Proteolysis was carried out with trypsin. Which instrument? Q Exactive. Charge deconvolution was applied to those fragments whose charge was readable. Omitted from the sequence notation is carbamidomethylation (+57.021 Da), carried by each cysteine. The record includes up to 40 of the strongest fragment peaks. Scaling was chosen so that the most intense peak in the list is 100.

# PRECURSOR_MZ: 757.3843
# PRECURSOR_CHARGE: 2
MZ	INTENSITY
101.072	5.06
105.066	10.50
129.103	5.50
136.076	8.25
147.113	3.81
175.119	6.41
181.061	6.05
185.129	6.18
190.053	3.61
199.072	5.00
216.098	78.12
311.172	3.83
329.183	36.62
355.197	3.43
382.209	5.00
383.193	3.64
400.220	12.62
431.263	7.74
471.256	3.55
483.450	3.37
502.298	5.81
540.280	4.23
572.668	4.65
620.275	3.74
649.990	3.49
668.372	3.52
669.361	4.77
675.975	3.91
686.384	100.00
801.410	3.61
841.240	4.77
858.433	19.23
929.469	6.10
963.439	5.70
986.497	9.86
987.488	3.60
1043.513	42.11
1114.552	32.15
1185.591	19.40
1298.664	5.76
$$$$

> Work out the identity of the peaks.
y1 = 147.113 | y4 = 431.263 | y5 = 502.298 | y7 = 686.384 | y8 = 801.410 | y9 = 858.433 | y10 = 929.469 | y11 = 986.497 | y12 = 1043.513 | y13 = 1114.552 | y14 = 1185.591 | y15 = 1298.664 | b2 = 216.098 | b3 = 329.183 | b4 = 400.220 | b5 = 471.256 | y1-H2O = 129.103 | y7-H2O = 668.372 | y7-NH3 = 669.361 | b2-NH3 = 199.072 | b3-H2O = 311.172 | b4-H2O = 382.209 | b4-NH3 = 383.193 | int(LA) = 185.129 | int(PSAGNL) = 540.280 | Imm-Q = 101.072

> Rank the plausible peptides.
SQLAAGGAGDPSAGNLK
Estimated probability: 99%